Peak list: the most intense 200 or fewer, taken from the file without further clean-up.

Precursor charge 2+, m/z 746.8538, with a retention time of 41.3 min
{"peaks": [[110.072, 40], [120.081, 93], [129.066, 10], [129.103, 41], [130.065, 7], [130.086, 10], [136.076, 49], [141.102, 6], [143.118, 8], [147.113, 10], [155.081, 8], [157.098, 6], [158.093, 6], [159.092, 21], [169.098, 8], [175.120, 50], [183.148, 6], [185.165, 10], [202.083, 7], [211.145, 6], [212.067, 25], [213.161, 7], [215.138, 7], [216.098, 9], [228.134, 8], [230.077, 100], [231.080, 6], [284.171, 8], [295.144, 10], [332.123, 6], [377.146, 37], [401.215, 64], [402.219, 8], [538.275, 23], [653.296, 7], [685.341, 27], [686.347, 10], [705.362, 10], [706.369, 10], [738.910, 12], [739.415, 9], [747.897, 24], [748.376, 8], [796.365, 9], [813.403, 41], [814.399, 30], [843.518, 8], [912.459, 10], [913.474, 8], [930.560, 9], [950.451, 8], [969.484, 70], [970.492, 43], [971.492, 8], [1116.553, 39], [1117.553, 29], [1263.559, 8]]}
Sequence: DNFFGVQFHPER, confident
Elemental formula: C69H93N19O19
Calculated mass: 1491.6895 Da
Precursor error: +2.4 ppm
Share of listed intensity explained: 70%
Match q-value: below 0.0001
Neutral mass: 1491.693 Da
Ion assignments: imm. H = 110.072 | imm. F = 120.081 | internal GV-CO = 129.103 | internal GV = 157.098 | y1-NH3+ = 158.093 | y1+ = 175.120 | a2+ = 202.083 | b2-H2O+ = 212.067 | internal VQ = 228.134 | b2+ = 230.077 | b2+ isotope = 231.080 | internal FF = 295.144 | b3+ = 377.146 | y3+ = 401.215 | y3+ isotope = 402.219 | y4+ = 538.275 | y5+ = 685.341 | y5+ isotope = 686.347 | y6-NH3+ = 796.365 | y6+ = 813.403 | y7+ = 912.459 | y8+ = 969.484 | y8+ isotope = 970.492 | y8+ 2nd isotope = 971.492 | y9+ = 1116.553 | y9+ isotope = 1117.553

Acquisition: Protease for the digest: trypsin. Fragmentation was carried out by HCD, with Q Exactive HF as the instrument.